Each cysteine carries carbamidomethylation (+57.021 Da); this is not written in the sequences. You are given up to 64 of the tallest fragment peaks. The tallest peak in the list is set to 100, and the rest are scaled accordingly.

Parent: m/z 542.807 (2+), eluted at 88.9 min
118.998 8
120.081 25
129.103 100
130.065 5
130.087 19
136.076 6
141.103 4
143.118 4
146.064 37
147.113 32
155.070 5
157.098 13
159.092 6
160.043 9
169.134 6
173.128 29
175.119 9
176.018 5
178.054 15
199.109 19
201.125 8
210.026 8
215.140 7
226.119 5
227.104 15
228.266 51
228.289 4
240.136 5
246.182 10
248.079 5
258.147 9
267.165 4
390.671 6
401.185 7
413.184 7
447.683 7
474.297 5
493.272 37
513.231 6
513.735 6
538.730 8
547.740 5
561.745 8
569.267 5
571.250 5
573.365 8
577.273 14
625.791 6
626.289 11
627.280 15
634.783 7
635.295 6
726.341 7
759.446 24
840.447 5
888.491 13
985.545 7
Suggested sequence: VPEWVDIVK
Conf.: 99%
Modifications: none | Molecular formula: C52H81N11O14 | Share of listed intensity explained: 42% | Precursor neutral mass: 1083.599 Da | Order not fixed by the main ion series: none
Fragment annotation: 147.113 [y1]; 246.182 [y2]; 474.297 [y4]; 573.365 [y5]; 759.446 [y6]; 888.491 [y7]; 985.545 [y8]; 493.272 [y8^2]; 726.341 [b6]; 129.103 [y1-H2O]; 130.087 [y1-NH3]; 169.134 [a2]; 401.185 [internal-WVD]; 413.184 [internal-PEW]; 627.280 [internal-PEWVD]; 159.092 [immonium W]

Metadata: Sample: Temnothorax nylanderi. Enzyme: trypsin. The spectra come from Q Exactive HF, and fragmentation was by HCD.